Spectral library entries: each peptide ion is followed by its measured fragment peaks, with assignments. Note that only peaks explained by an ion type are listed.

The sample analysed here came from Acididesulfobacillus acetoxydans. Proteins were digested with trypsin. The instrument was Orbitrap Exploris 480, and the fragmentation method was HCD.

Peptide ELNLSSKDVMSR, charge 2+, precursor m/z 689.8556
175.1192, 129 <y1>;
200.1393, 104 <internal-LN-28>;
215.1400, 350 <a2>;
216.1407, 48 <a2+i>;
225.1238, 73 <b2-18>;
228.1348, 104 <internal-LN>;
243.1344, 141 <b2>;
262.1519, 42 <y2>;
339.1678, 360 <b3-18>;
357.1778, 382 <b3>;
393.1937, 96 <y3>;
452.2476, 65 <b4-18>;
455.2270, 73 <y8(2+)>;
470.2632, 52 <b4>;
492.2620, 211 <y4>;
511.7713, 186 <y9(2+)>;
560.2728, 109 <y10-17(2+)>;
568.7925, 401 <y10(2+)>;
607.2884, 201 <y5>;
625.3292, 111 <y11(2+)>;
625.8325, 119 <y11(2+)+i>;
680.8506, 649 <prec-18(2+)>;
735.3762, 154 <y6>;
822.4182, 414 <y7>;
891.4379, 70 <y8-18>;
909.4495, 1000 <y8>;
1022.5336, 307 <y9>;
1119.5563, 60 <y10-17>;
1136.5829, 307 <y10>
Conf.: 99%